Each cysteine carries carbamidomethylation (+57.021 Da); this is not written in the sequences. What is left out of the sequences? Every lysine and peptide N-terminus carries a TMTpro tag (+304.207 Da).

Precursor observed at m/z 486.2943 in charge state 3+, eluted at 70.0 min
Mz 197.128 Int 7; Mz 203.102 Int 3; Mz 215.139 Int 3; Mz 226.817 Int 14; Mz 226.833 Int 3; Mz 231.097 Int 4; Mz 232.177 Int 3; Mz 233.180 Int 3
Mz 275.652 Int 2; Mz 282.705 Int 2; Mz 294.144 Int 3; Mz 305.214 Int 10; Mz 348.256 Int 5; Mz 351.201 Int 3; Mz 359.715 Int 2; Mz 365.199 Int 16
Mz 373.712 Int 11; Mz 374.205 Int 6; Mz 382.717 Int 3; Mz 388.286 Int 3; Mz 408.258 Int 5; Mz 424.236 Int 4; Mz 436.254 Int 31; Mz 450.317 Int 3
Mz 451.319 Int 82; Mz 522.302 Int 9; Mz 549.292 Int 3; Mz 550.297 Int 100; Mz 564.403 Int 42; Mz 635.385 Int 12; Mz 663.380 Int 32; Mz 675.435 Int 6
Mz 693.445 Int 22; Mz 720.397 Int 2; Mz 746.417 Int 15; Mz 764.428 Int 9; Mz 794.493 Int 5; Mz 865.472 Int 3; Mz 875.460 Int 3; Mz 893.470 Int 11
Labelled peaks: y1 = 451.319, y2 = 564.403, y2 2+ = 282.705, y3 = 693.445, y4 = 794.493, b1 = 436.254, b2 = 550.297, b3 = 663.380, b4 = 764.428, b5 = 893.470, y3-H2O = 675.435, b4-H2O = 746.417, b5-H2O = 875.460, a1 = 408.258, a2 = 522.302, a3 = 635.385, a5 = 865.472, internal LT-H2O = 197.128, internal TE-CO = 203.102, internal LT = 215.139, internal TE = 231.097, whole tag = 305.214
Peptide call: MNLTELK
Match probability: 98%
Alternatives: none close
Modifications: only the fixed ones
Formula: C52[13C]14H115N11[15N]4O18S
Calculated mass: 1455.8616 Da
Mass error: -0.4 ppm
Matched intensity: 83%
Bond coverage: 6 of 6
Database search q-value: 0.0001
Measured neutral mass: 1455.861 Da

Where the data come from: Peptides were generated by digestion with trypsin. The data come from Orbitrap Fusion Lumos.